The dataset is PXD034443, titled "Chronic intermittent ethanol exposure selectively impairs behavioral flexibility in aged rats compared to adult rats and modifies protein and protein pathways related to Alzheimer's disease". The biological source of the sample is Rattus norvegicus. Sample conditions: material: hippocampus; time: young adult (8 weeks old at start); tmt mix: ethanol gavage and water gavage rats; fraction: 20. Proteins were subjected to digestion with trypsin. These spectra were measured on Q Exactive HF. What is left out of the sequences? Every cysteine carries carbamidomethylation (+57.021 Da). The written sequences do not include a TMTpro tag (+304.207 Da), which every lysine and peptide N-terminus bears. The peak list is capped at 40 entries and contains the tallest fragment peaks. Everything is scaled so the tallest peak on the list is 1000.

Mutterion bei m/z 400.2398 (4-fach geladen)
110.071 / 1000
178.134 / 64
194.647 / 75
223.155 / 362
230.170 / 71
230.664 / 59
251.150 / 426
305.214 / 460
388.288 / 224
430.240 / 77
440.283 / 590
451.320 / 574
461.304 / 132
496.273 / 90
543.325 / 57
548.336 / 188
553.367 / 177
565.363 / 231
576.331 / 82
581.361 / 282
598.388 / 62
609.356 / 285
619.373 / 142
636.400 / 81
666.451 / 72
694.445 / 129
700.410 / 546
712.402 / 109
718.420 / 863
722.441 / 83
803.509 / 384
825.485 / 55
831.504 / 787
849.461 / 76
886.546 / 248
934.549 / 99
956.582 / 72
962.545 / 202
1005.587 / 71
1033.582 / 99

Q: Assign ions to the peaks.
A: imm H at 110.071, b3 at 718.420, b4 at 831.504, y1 at 451.320, b3-H2O at 700.410, tag ion at 305.214, a4 at 803.509, y2 at 565.363, b5 at 962.545, y2-NH3 at 548.336, y3-NH3 at 619.373, a5 at 934.549, b6 at 1033.582, y3 at 636.400, a6 at 1005.587

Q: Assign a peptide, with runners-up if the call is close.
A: HLYLMANK
Posterior probability: 99%
Alternatives: n/a

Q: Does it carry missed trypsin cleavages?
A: Count: 0.